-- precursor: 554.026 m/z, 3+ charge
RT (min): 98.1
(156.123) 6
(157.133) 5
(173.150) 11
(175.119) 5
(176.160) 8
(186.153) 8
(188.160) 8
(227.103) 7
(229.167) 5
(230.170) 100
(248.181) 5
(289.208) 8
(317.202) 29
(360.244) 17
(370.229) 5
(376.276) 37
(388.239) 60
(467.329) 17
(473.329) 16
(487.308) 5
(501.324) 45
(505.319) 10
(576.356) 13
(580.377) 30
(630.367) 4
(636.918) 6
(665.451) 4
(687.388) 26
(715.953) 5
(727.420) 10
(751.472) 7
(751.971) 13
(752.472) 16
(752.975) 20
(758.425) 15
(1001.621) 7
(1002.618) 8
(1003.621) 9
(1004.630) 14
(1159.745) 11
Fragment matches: y(1) +K[TMT6plex] = 376.28; y(4)++ +LSK[TMT6plex] = 467.33; y(6) +PE = 1159.75; y(6)++ = 580.38; y(7)++ +L = 636.92; b(1) +[TMT6plex]-S = 317.20; b(2) +A = 388.24; b(3) +L = 501.32; b(5) +PE = 727.42; b(2)-H2O = 370.23; a(1) = 289.21; a(2) = 360.24; a(3) = 473.33; internal PE = 227.10; tag ion = 230.17
First choice: [TMT6plex]-SALPELSK[TMT6plex]K[TMT6plex]
Match probability: 99%
Mods: a TMT 6/10/11-plex tag on the N-terminus, a TMT 6/10/11-plex tag on K8 and a TMT 6/10/11-plex tag on K9
Chemical formula: C67[13C]12H137N14[15N]3O20
Matched intensity: 63%
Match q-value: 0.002
Observed mass: 1659.056 Da
Stretches of unproven order: P4-E5, L6-K8

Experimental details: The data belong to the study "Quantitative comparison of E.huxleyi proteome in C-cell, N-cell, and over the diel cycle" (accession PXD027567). The sample analysed here came from Emiliania huxleyi. Enzymatic digestion was performed using trypsin. Acquisition details: instrument Q Exactive HF, fragmentation HCD.